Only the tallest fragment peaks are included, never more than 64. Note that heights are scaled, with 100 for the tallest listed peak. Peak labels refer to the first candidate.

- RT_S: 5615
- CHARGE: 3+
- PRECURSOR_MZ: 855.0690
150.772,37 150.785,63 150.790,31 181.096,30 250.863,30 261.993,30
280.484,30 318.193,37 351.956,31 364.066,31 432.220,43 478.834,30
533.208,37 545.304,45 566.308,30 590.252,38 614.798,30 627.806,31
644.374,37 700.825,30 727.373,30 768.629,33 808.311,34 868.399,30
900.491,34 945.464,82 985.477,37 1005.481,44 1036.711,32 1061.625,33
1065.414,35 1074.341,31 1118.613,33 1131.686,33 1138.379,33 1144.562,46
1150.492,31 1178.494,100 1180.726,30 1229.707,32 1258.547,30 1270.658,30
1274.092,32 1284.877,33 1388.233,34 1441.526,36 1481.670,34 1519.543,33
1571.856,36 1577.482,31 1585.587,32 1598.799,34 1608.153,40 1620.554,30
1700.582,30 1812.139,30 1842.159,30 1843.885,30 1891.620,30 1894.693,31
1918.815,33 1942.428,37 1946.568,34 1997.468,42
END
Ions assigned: 432.220 = y3 +QER | 545.304 = y4 +L | 644.374 = y5 +V | 945.464 = y8 +DAD | 1144.562 = y10 +QA | 808.311 = b6 | 1065.414 = b8 +EQ | 533.208 = b8^2 | 1178.494 = b9 +L | 627.806 = y11-H2O^2
Best candidate: RYDEEDEQLLQQADADVLQER, probability 0.90
Modified residues: none
Molecular formula: C106H167N31O43
Calculated monoisotopic mass: 2562.1834 Da
Error: +0.7 ppm
Share of listed intensity explained: 21%
Bond coverage: 8 of 20
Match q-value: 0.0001
Taxon: Chlamydomonas reinhardtii
Precursor neutral mass: 2562.185 Da
Residues whose order the peaks leave open: R1-D6, E7-Q8, L10-Q11, Q12-A13, D14-D16, Q19-R21

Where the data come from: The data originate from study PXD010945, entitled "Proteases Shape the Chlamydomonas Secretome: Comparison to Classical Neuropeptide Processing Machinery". The sample comes from Chlamydomonas reinhardtii. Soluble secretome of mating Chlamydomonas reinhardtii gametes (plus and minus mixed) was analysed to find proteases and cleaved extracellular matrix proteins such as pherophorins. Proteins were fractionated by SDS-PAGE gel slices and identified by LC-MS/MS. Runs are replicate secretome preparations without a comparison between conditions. Proteins were subjected to digestion with trypsin. Mass spectrometer: Orbitrap Fusion.